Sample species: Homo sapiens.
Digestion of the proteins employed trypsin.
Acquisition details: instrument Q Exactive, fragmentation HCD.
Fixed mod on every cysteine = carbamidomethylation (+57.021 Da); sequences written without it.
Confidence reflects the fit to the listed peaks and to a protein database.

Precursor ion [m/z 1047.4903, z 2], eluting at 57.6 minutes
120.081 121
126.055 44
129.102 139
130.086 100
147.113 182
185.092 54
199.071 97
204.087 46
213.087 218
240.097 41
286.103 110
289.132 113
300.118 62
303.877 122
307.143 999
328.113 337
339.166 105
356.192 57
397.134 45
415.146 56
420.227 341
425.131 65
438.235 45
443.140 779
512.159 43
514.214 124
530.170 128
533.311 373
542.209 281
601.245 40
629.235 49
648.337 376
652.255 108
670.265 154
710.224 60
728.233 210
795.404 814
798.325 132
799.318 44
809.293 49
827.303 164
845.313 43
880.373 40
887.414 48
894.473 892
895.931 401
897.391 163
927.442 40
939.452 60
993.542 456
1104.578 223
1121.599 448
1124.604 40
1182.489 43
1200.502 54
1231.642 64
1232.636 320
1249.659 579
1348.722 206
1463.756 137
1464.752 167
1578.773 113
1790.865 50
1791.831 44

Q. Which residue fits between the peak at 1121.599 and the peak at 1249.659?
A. Spacing 128.060 -> glutamine (Q), residue mass 128.059.

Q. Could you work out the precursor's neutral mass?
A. Applying (m/z − 1.00728) × 2 yields 2092.966 Da.

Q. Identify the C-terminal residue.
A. That is lysine (K).

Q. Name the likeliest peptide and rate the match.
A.
1) ESSPDDDVQQVVFDLICK, probability 0.99

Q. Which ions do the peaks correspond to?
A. [(307.143, "y2"), (894.473, "y7"), (795.404, "y6"), (443.140, "internal PDDD"), (1249.659, "y10"), (993.542, "y8"), (1121.599, "y9"), (895.931, "y15 2+"), (648.337, "y5"), (533.311, "y4"), (420.227, "y3"), (328.113, "internal PDD"), (1232.636, "y10-NH3"), (542.209, "internal PDDDV"), (1104.578, "y9-NH3"), (213.087, "internal PD"), (728.233, "b7-H2O"), (1348.722, "y11"), (147.113, "y1"), (1464.752, "y12 M+1"), (827.303, "b8-H2O"), (670.265, "internal PDDDVQ"), (129.102, "y1-H2O"), (1463.756, "y12"), (120.081, "imm. F"), (289.132, "y2-H2O"), (1578.773, "y13"), (286.103, "b3-H2O"), (130.086, "y1-NH3"), (199.071, "b2-H2O"), (1231.642, "y10-H2O"), (300.118, "internal SPD"), (939.452, "y16 2+"), (356.192, "internal VQQ"), (415.146, "internal SPDD"), (1200.502, "b11"), (185.092, "internal SP"), (1790.865, "y15"), (887.414, "y15-NH3 2+"), (1182.489, "b11-H2O"), (845.313, "b8")]

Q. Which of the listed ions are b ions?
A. b8 and b11.

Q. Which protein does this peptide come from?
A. Protein DOP1A (DOP1A, Q5JWR5), residues 1142 to 1159.